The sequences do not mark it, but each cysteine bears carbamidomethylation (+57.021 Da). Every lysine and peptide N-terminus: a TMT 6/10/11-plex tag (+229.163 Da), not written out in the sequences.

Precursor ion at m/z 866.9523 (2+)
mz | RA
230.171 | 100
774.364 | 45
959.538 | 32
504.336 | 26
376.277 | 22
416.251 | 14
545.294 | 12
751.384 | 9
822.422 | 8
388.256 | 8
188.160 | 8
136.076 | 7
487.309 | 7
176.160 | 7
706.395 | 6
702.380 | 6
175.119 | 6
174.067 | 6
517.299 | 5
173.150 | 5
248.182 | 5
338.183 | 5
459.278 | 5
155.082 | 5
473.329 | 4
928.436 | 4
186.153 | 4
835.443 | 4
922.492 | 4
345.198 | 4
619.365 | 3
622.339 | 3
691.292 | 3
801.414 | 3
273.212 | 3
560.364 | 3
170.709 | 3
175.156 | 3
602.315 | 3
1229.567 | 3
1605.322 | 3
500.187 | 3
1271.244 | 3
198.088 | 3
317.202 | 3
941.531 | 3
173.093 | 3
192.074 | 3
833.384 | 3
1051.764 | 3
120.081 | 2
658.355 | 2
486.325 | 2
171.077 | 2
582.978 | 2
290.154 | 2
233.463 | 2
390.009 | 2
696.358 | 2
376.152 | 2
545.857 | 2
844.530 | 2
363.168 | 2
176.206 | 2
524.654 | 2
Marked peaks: [(376.277, "y1"), (504.336, "y2"), (619.365, "y3"), (706.395, "y4"), (959.538, "y7"), (416.251, "b1"), (545.294, "b2"), (602.315, "b3"), (774.364, "b5"), (928.436, "b7"), (1229.567, "b10"), (486.325, "y2-H2O"), (487.309, "y2-NH3"), (941.531, "y7-H2O"), (388.256, "a1"), (517.299, "a2"), (155.082, "int(PG)"), (230.171, "whole tag")]
Candidates, best first:
* WEGGDPGVSN[Deamidated]QK, probability 0.99
PTMs: deamidation on N10 | Formula: C70[13C]8H119N17[15N]2O25 | Precursor mass error: +3.9 ppm | Share of listed intensity explained: 63% | Bond coverage: 9 of 11 | Protein match: Heat shock 70 kDa protein 12A (Hspa12a, Q8K0U4) | Residues: 87-98 | Order not fixed by the main ion series: G4-D5, P6-G7

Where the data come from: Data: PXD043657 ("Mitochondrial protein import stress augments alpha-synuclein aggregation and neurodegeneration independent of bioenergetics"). The material is from Mus musculus. Conditions of this sample: material: spinal cord, Triton X-100 insoluble fraction; extract: 0.5% Triton X-100 insoluble fraction. The digest was prepared with trypsin. MS used: Orbitrap Fusion Lumos.